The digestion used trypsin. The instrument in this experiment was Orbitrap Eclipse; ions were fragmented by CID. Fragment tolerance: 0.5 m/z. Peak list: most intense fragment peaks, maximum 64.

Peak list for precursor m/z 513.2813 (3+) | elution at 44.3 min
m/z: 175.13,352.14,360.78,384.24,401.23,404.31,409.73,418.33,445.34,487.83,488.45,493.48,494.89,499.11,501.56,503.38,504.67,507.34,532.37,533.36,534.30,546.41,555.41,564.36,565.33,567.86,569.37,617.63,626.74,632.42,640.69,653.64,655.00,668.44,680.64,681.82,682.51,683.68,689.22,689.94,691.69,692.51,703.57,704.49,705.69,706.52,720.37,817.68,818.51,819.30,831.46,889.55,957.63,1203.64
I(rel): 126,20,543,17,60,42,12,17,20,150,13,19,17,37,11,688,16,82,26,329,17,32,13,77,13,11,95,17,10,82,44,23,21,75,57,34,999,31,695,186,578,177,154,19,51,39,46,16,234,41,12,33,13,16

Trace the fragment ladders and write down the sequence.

Taking the precursor at m/z 513.2813 with its charge of 3+, we get a neutral mass of 1536.822 Da.

y fragments, read from the C-terminus, starting with one water and one proton (19.018):
y1 175.13: +156.11 = R
y3 401.23: +226.10 = a gap that fits E + P, or L/I + L/I (order open)
y4 564.36: +163.13 = Y
y5 720.37: +156.01 = R
Whole peptide (MH+) minus the last y ion: 817.46 = an unassigned stretch

b ions, from the N-terminus, starting at a proton (1.007):
b1 404.31: +403.30 = V with the terminal +304.21
b2 533.36: +129.05 = E
b3 632.42: +99.06 = V
b4 703.57: +71.15 = A
b5 818.51: +114.94 = D

Combined: (tmtpro)-VEVADRY<gap 226.10>R. These steps give only the mass of each gap.

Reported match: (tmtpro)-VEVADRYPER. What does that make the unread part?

- PE: calculated 226.095, observed 226.10
Total: 1536.822 Da calculated, 1536.822 Da from the precursor.

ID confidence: 0.99
Ion assignments: y1 (175.13); y3 (401.23); y4 (564.36); y5 (720.37); y5++ (360.78); y8++ (503.38); b1 (404.31); b2 (533.36); b3 (632.42); b4 (703.57); b5 (818.51); b6++ (487.83); b7++ (569.37); b9++ (682.51); y4-H2O (546.41); prec-H2O+++ (507.34); b2 M+1 (534.30); y4 M+1 (565.33); b4 M+1 (704.49)